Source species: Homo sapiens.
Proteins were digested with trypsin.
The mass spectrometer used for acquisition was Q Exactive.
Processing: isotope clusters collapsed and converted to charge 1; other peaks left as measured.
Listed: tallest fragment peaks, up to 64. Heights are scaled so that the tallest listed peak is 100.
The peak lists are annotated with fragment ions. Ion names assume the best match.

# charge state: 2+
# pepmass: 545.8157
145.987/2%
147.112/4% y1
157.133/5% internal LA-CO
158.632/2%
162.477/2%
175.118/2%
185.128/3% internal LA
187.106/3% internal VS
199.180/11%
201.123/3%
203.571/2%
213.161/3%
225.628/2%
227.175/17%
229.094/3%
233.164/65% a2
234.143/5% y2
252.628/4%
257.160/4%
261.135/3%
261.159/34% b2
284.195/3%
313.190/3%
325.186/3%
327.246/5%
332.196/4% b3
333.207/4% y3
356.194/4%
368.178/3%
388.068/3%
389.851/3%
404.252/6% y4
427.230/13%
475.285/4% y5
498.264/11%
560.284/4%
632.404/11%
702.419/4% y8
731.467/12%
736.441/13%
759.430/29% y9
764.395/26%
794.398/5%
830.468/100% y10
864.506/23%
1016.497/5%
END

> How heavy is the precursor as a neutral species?
1089.617 Da [(m/z − 1.00728) × 2].

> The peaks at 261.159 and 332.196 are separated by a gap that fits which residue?
The spacing comes out at 71.037. That corresponds to alanine (A), residue mass 71.037.

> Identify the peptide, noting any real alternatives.
FLAGGVAAAVSK
Chance of being right: 0.99

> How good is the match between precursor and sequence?
Computed m/z 545.8164, giving -1.3 ppm error.

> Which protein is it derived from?
ADP/ATP translocase 1 (SLC25A4, P12235), residues 12 to 23.

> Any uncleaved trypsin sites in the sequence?
No.